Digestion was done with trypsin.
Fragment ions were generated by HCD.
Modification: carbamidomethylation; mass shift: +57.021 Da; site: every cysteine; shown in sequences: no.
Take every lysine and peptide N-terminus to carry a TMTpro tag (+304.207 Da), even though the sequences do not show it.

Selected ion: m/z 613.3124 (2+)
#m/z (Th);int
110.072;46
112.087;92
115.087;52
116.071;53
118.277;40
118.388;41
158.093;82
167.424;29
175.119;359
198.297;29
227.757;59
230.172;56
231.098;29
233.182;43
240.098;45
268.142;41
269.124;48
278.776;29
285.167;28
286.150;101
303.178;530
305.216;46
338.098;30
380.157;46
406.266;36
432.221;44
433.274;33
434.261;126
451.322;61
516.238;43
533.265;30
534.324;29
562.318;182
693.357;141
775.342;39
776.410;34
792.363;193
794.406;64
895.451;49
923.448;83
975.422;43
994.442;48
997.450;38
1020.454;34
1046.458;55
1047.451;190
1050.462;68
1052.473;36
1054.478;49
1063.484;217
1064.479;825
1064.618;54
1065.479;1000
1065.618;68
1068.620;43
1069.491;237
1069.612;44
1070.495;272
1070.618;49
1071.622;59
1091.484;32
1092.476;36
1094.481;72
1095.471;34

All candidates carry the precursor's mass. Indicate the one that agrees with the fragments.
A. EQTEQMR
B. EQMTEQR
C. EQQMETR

Option: B; peptide: EQMTEQR. b and y ions that find a matching peak: 4 for A, 10 for B and 4 for C.

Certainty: 99%
Ions assigned: 175.119 y1, 303.178 y2, 432.221 y3, 533.265 y4, 792.363 y6, 434.261 b1, 562.318 b2, 693.357 b3, 794.406 b4, 923.448 b5, 158.093 y1-NH3, 285.167 y2-H2O, 286.150 y2-NH3, 516.238 y4-NH3, 775.342 y6-NH3, 406.266 a1, 534.324 a2, 895.451 a5, 112.087 immonium R-NH3, 305.216 tag ion